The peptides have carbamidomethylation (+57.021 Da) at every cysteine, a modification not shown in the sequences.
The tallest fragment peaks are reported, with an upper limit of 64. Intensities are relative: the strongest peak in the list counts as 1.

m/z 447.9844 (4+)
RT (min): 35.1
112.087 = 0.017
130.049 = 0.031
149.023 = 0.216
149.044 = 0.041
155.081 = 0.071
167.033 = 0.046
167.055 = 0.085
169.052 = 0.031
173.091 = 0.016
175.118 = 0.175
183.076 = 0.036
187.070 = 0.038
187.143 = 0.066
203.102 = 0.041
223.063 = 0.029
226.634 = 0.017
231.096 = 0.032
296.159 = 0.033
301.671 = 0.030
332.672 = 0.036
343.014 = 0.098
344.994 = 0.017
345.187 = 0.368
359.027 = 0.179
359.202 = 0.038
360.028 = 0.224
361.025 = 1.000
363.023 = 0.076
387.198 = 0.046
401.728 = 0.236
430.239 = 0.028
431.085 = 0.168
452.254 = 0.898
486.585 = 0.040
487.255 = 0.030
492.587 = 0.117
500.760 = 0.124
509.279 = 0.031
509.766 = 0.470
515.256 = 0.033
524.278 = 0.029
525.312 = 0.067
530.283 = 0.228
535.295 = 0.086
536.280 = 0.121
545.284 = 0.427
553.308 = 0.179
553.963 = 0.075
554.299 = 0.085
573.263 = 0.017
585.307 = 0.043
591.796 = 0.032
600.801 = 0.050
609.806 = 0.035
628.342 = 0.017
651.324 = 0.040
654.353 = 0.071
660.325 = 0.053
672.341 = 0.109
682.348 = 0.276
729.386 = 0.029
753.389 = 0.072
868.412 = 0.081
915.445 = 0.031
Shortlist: {"EALRTEADTISGRVDR": "very strong"}
Monoisotopic mass: 1787.9126 Da
Precursor mass error: -2.3 ppm
Explained intensity: 60%
Cleavages seen: 12 of 15
Protein's organism: Homo sapiens
Measured neutral mass: 1787.908 Da
Stretches of unproven order: G12-D15
Interpreted peaks: 112.087 is imm(R-NH3); 173.091 is a2; 175.118 is y1; 183.076 is b2-H2O; 187.070 is AD internal; 203.102 is TE-CO internal; 226.634 is b4-H2O++; 231.096 is TE internal; 296.159 is b3-H2O; 301.671 is y5++; 345.187 is y6++; 387.198 is RTE internal; 401.728 is y7++; 452.254 is y8++; 492.587 is y13+++; 500.760 is y9-H2O++; 509.766 is y9++; 530.283 is y14+++; 536.280 is y10-H2O++; 545.284 is y10++; 553.308 is b5-H2O; 553.963 is y15+++; 554.299 is y15+++ iso1; 585.307 is y5-NH3; 600.801 is y11-H2O++; 609.806 is y11++; 651.324 is y12-H2O++; 660.325 is y12++; 672.341 is y6-NH3; 682.348 is b6-H2O; 753.389 is b7-H2O; 868.412 is b8-H2O

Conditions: Taxon: Homo sapiens. The protease used was trypsin. Fragmented using HCD.